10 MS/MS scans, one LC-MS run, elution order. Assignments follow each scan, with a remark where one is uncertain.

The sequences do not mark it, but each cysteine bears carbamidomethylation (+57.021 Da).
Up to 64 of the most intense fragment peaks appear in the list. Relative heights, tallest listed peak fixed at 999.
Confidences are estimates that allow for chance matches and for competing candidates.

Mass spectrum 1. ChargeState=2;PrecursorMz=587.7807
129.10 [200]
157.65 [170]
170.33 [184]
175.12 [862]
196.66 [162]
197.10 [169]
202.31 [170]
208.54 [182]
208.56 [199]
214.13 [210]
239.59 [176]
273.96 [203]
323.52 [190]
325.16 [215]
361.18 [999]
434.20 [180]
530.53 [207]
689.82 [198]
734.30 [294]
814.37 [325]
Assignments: 175.12 y1; 197.10 b2-NH3; 214.13 b2; 325.16 b3-NH3; 361.18 y3; 734.30 y8; 814.37 b9
Putative peptide: GRQVGSGGDGER
Est. probability: 90%
Could also be: none
Explained intensity: 56%; Bond coverage: 4 of 11; Taxon: Homo sapiens; Neutral mass: 1173.547 Da

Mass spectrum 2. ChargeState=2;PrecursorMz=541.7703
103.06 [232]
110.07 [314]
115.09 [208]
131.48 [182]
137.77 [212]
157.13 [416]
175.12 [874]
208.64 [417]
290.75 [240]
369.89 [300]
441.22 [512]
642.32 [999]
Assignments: 110.07 immonium H; 157.13 a2; 175.12 y1; 441.22 y3; 642.32 b6
Putative peptide: ALREGDHER
Est. probability: 90%
Could also be: none
Explained intensity: 64%; Bond coverage: 2 of 8; Taxon: Homo sapiens; Neutral mass: 1081.526 Da

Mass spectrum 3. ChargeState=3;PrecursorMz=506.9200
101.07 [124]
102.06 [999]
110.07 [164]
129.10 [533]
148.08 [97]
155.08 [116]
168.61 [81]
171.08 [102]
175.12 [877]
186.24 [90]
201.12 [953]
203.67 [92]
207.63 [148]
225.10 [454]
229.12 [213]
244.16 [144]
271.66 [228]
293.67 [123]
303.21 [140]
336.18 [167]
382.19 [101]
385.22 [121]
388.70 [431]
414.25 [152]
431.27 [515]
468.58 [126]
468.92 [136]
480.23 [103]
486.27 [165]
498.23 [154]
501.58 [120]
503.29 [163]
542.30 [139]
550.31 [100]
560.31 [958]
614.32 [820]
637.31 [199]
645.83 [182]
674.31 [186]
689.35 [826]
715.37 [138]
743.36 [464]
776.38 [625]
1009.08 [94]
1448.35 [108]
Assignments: 101.07 immonium Q; 102.06 immonium E; 175.12 y1; 201.12 a2; 207.63 y3-NH3^2; 229.12 b2; 271.66 y4-H2O^2; 303.21 y2; 336.18 y5-H2O^2; 385.22 b3; 388.70 y6^2; 414.25 y3-NH3; 431.27 y3; 468.58 y11^3; 468.92 y11^3 isotope; 480.23 b8^2; 486.27 b4; 542.30 y4-H2O; 560.31 y4; 614.32 b5; 637.31 y10-NH3^2; 645.83 y10^2; 689.35 y5; 715.37 a6; 743.36 b6; 776.38 y6
Putative peptide: DLRTQESEEQKR
Est. probability: 99%
Could also be: none
Explained intensity: 77%; Bond coverage: 11 of 11; Taxon: Homo sapiens; Neutral mass: 1517.738 Da

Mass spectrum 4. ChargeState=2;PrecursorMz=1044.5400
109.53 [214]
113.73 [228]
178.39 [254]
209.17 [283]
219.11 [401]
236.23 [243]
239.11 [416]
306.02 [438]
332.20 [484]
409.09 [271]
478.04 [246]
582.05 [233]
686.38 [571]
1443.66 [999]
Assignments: 219.11 b2; 332.20 b3; 686.38 y6; 1443.66 y13
Putative peptide: AFIVLTPAYSSHDPEALTR
Est. probability: 60%
Could also be: anything else [40%]
Neutral mass: 2087.065 Da

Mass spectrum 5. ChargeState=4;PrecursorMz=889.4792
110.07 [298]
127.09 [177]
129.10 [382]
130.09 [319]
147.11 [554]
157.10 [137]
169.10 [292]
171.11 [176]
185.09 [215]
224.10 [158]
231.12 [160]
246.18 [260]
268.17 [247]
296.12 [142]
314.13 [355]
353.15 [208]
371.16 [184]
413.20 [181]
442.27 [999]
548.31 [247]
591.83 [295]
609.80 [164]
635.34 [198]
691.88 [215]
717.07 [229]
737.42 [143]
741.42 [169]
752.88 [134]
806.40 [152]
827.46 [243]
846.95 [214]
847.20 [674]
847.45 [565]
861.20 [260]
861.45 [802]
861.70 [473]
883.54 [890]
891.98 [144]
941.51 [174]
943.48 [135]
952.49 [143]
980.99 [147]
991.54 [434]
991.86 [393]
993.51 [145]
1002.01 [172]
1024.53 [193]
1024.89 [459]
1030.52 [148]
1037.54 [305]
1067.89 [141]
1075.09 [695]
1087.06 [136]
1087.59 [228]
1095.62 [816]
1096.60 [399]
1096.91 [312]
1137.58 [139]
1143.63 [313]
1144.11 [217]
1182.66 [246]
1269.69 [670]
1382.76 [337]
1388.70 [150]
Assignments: 110.07 immonium H; 129.10 y1-H2O; 130.09 y1-NH3; 147.11 y1; 157.10 int(PS-CO); 169.10 int(PA); 171.11 b2; 185.09 int(PS); 246.18 y2; 268.17 b3; 296.12 int(PSE-H2O); 314.13 int(PSE); 371.16 int(GPSE); 413.20 int(PSEV); 442.27 y8^2; 548.31 y10^2; 591.83 y11^2; 635.34 y12^2; 691.88 y13^2; 717.07 y21^3; 741.42 y14^2; 827.46 y16^2; 846.95 y32^4; 847.20 y32^4 isotope; 847.45 y32^4 2nd isotope; 861.20 y33^4; 861.45 y33^4 isotope; 861.70 y33^4 2nd isotope; 883.54 y8; 891.98 y17^2; 941.51 y18^2; 991.54 y28^3; 993.51 b10-NH3; 1002.01 b19^2; 1037.54 b20^2; 1075.09 y21^2; 1087.06 b21^2; 1095.62 y10; 1143.63 b22^2; 1182.66 y11; 1269.69 y12; 1382.76 y13; 1388.70 b13-H2O
Putative peptide: IGPSEVENALMKHPAVVETAVISSPDPVRGEVVK
Est. probability: 90%
Could also be: none
Explained intensity: 77%; Bond coverage: 17 of 33; Taxon: Homo sapiens; Neutral mass: 3553.888 Da

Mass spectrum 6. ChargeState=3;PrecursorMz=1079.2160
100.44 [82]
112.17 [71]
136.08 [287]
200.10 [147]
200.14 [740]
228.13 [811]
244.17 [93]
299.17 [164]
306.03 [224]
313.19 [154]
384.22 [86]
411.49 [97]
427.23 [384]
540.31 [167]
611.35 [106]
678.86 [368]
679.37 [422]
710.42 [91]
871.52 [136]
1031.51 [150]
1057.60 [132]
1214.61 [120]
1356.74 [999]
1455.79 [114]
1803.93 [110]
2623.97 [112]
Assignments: 136.08 immonium Y; 200.10 int(AQ); 200.14 a2; 228.13 b2; 299.17 b3; 313.19 int(IAQ); 384.22 int(AQIA); 427.23 b4; 540.31 b5; 611.35 b6; 678.86 y12^2; 679.37 y12^2 isotope; 710.42 b7; 871.52 y7; 1057.60 y9; 1356.74 y12; 1455.79 y13; 1803.93 y17
Putative peptide: NIAQIAVVM[+15.9949]GSCTAGGAYVPAMADENIIVRK
Est. probability: 90%
Could also be: none
Explained intensity: 85%; Bond coverage: 11 of 30; Taxon: Homo sapiens; Neutral mass: 3234.626 Da

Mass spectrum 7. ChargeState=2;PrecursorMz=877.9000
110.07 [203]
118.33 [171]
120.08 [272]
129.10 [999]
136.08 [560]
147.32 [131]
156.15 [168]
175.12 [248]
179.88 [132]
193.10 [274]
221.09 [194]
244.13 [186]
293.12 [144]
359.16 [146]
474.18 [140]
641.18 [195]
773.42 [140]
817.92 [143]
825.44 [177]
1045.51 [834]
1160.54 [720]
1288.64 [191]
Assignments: 120.08 immonium F; 136.08 immonium Y; 175.12 y1; 193.10 a2; 221.09 b2; 359.16 int(DKD); 825.44 y6; 1045.51 y8; 1160.54 y9; 1288.64 y10
Putative peptide: GYMDKDGYFWFVAR
Est. probability: 90%
Could also be: none
Explained intensity: 57%; Bond coverage: 6 of 13; Taxon: Homo sapiens; Neutral mass: 1753.785 Da

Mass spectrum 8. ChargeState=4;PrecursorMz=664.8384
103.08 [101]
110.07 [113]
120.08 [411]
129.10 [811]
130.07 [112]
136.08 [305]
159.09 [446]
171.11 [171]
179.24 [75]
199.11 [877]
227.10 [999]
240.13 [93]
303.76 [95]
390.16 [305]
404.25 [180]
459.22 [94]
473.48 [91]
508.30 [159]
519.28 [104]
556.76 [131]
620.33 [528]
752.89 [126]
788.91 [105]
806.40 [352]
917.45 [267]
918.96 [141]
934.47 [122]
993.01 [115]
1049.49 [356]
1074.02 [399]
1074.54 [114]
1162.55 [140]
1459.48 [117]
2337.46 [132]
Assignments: 120.08 immonium F; 129.10 y1-H2O; 136.08 immonium Y; 159.09 immonium W; 171.11 b2; 199.11 int(PE-CO); 227.10 int(PE); 390.16 int(PEY); 404.25 y3; 459.22 y7-NH3^2; 519.28 y4; 620.33 y5; 752.89 y12^2; 806.40 y6; 917.45 b8-NH3; 918.96 y15^2; 934.47 b8; 1049.49 y8; 1074.02 y17^2; 1162.55 y9
Putative peptide: LGIPEYFNFAKDVLDQWTDKEK
Est. probability: 99%
Could also be: none
Explained intensity: 82%; Bond coverage: 11 of 21; Taxon: Homo sapiens; Neutral mass: 2655.324 Da

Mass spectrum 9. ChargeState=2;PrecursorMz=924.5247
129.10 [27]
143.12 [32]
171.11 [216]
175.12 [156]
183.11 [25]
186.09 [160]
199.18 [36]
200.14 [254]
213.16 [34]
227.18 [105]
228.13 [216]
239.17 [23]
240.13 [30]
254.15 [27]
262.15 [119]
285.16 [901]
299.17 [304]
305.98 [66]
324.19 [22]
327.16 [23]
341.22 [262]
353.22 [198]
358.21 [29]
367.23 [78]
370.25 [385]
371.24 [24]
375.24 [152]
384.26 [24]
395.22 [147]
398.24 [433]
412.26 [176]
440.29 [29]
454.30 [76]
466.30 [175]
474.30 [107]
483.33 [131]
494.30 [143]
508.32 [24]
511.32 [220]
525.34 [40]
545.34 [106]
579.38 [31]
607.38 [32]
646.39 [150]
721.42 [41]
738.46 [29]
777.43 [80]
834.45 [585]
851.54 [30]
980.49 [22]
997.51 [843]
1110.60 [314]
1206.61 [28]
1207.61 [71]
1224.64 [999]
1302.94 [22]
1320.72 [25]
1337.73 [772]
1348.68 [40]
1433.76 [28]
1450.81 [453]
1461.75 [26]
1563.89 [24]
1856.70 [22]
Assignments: 143.12 a2; 171.11 b2; 175.12 y1; 186.09 int(AN); 199.18 int(IL-CO); 200.14 int(NI-CO); 213.16 int(VL); 227.18 int(IL); 228.13 int(NI); 262.15 y2; 285.16 b3; 299.17 int(ANI); 341.22 int(NIL); 358.21 y3-NH3; 370.25 a4; 375.24 y3; 398.24 b4; 412.26 int(ANIL); 454.30 int(NILI); 474.30 y4; 483.33 a5; 494.30 b5-NH3; 511.32 b5; 545.34 y5; 607.38 b6-NH3; 646.39 y6; 721.42 b7-NH3; 738.46 b7; 777.43 y7; 834.45 y8; 851.54 b8; 980.49 y9-NH3; 997.51 y9; 1110.60 y10; 1207.61 y11-NH3; 1224.64 y11; 1320.72 y12-NH3; 1337.73 y12; 1450.81 y13; 1563.89 y14
Putative peptide: VANILINLYGMTAVLSR
Est. probability: 99%
Could also be: none
Explained intensity: 89%; Bond coverage: 15 of 16; Taxon: Homo sapiens; Neutral mass: 1847.035 Da

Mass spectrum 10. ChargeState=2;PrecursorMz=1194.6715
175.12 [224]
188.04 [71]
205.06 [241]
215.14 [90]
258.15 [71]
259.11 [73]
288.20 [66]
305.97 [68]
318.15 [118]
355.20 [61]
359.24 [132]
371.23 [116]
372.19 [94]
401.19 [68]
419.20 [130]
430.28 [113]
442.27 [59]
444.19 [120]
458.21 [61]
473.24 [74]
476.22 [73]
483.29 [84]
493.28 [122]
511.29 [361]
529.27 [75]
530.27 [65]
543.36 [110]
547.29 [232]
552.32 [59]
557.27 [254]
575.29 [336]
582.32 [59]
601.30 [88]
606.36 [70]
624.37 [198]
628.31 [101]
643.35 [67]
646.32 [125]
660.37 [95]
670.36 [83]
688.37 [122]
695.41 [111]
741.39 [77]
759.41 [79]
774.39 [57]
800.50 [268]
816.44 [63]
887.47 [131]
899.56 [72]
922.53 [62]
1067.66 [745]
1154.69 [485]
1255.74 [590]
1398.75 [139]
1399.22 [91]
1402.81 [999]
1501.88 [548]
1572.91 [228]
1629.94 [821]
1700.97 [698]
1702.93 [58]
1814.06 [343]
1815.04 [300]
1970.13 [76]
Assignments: 175.12 y1; 205.06 b2; 215.14 int(LT); 258.15 int(TGV); 288.20 y2; 318.15 b3; 355.20 b4-CH4SO; 359.24 y3; 371.23 int(LTGV); 401.19 b4-H2O; 419.20 b4; 430.28 y4; 458.21 b5-H2O; 476.22 b5; 511.29 b6-CH4SO; 543.36 y5; 547.29 a6; 557.27 b6-H2O; 575.29 b6; 624.37 b7-CH4SO; 660.37 a7; 670.36 b7-H2O; 688.37 b7; 695.41 b8-CH4SO; 741.39 b8-H2O; 759.41 b8; 800.50 y8; 816.44 b9; 887.47 b10; 899.56 y9; 922.53 b11-CH4SO; 1067.66 y11; 1154.69 y12; 1255.74 y13; 1402.81 y14; 1501.88 y15; 1572.91 y16; 1629.94 y17; 1700.97 y18; 1814.06 y19; 1970.13 y21
Putative peptide: GM[+15.9949]LTGVIAGAVFTSPAVGSILAAIR
Est. probability: 99%
Could also be: none
Explained intensity: 82%; Bond coverage: 20 of 24; Taxon: Homo sapiens; Neutral mass: 2387.328 Da

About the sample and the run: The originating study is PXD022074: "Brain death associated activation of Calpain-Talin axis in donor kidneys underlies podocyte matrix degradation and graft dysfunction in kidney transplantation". The sample was prepared from Homo sapiens. The proteins had been digested by trypsin. Spectra from Q Exactive HF.